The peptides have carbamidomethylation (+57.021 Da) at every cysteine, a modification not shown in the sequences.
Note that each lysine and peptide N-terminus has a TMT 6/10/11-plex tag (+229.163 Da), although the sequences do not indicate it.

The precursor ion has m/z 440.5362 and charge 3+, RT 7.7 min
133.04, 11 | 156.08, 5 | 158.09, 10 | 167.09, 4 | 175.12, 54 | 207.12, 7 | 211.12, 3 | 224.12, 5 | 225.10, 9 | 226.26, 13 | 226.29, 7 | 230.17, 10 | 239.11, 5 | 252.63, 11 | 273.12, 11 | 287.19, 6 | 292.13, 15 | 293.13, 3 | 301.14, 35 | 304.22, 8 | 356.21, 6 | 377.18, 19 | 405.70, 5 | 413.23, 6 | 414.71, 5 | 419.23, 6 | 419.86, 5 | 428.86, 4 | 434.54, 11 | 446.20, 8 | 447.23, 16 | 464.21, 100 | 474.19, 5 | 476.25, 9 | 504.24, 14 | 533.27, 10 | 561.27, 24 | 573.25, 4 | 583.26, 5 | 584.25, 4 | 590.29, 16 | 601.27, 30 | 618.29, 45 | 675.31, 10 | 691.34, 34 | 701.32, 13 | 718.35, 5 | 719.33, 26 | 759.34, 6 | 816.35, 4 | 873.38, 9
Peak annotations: {"y1 +R": 175.12, "y3 +SD": 377.18, "y4 +S": 464.21, "y5 +H": 601.27, "y5++": 301.14, "y7 +GT": 759.34, "y8 +G": 816.35, "y9 +G": 873.38, "b1 +G": 287.19, "b2 +C": 447.23, "b3 +G": 504.24, "b4 +G": 561.27, "b5 +G": 618.29, "b6 +T": 719.33, "b10++": 573.25, "y1-NH3": 158.09, "y2-NH3": 273.12, "y4-H2O": 446.20, "y5-H2O": 583.26, "y5-NH3": 584.25, "y5-H2O++": 292.13, "b6-H2O": 701.32, "a2": 419.23, "a3": 476.25, "a4": 533.27, "a6": 691.34, "prec-H2O+++": 434.54, "internal TH-CO": 211.12, "internal HS": 225.10, "internal TH": 239.11, "C(cam) immonium": 133.04, "intact tag": 230.17}
Rank 1: GCGGGTHSSDR
Posterior probability: 99%
Modified residues: only the fixed ones
Chemical formula: C47[13C]4H83N18[15N]O20S
Calculated mass: 1318.5887 Da
Matched intensity: 81%
Backbone bonds with an ion: 9 of 10
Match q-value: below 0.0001
Organism: Homo sapiens
Precursor neutral mass: 1318.587 Da

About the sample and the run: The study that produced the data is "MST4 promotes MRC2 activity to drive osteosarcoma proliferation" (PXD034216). The sample material stems from Homo sapiens. The sample: strain: SaOS-2; material: osteosarcoma cells; tmt mix: MST4 overexpression and empty vector control, three replicates each. Digestion of the proteins employed trypsin. How were the spectra acquired? On Orbitrap Fusion, using HCD.